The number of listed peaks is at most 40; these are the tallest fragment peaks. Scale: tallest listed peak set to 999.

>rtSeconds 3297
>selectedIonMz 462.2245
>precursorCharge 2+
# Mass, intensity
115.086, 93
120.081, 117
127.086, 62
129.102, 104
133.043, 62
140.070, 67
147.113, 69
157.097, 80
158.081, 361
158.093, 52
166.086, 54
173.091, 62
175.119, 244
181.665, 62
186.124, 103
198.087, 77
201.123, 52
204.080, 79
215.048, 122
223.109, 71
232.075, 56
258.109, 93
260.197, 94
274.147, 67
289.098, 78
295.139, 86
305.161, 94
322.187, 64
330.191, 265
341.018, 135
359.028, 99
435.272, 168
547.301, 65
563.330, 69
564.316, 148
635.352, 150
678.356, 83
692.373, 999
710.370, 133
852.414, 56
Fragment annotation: 120.08 (Imm-F), 133.04 (Imm-C(cam)), 158.09 (y1-NH3), 175.12 (y1), 204.08 (a2), 232.08 (b2), 258.11 (int. GAE), 274.15 (y4-NH3^2), 289.10 (b3), 305.16 (y2-NH3), 322.19 (y2), 435.27 (y3), 564.32 (y4), 635.35 (y5), 692.37 (y6)
Top candidate: AC[Carbamidomethyl]GAELFR - 0.99
Monoisotopic mass: 922.4331 Da; Share of listed intensity explained: 50%; Bond coverage: 6 of 7; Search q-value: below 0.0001; From protein: peptide-methionine (R)-S-oxide reductase (msrB, I6YA00); Observed mass: 922.434 Da; Order not fixed by the main ion series: A1-C2

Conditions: The specimen is from Mycobacterium tuberculosis H37Rv. Protease: trypsin. Source instrument: Orbitrap Eclipse.